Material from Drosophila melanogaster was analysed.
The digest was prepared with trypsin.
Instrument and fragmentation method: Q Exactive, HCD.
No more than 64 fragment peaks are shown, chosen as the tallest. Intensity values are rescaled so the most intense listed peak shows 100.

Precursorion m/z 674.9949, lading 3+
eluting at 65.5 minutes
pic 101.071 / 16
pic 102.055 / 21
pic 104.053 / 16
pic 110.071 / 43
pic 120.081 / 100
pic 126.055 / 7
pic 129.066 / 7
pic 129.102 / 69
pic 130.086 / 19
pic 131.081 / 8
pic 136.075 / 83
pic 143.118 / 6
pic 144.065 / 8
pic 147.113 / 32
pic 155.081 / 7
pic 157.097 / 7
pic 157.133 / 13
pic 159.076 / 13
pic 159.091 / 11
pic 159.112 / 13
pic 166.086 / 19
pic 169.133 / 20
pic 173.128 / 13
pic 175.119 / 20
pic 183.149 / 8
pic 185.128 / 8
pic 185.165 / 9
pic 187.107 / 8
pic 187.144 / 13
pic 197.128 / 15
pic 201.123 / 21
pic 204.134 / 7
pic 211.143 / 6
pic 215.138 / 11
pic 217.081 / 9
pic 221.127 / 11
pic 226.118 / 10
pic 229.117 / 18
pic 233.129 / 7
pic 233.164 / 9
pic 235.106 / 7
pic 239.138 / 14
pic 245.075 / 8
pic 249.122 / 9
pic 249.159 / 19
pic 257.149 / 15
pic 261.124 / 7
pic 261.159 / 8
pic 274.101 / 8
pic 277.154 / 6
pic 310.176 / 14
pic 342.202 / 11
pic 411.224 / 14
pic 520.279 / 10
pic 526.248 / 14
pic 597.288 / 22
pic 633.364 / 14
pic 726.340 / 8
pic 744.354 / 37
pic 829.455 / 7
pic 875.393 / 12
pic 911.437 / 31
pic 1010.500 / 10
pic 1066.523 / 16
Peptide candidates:
1. IYKDIITGDEMFADTYK | confident, 99%
Modifications: none
Calculated monoisotopic mass: 2021.9656 Da
Precursor mass error: -1.3 ppm
Explained intensity: 50%
Backbone bonds with an ion: 10 of 16
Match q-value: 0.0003
Precursor neutral mass: 2021.963 Da
Peaks accounted for: 102.055 immonium E | 104.053 immonium M | 120.081 immonium F | 129.102 y1-18 | 130.086 y1-17 | 136.075 immonium Y | 147.113 y1 | 249.159 a2 | 274.101 internal-TGD | 277.154 b2 | 310.176 y2 | 342.202 internal-DII | 411.224 y3 | 520.279 b4 | 526.248 y4 | 597.288 y5 | 633.364 b5 | 726.340 y6-18 | 744.354 y6 | 875.393 y7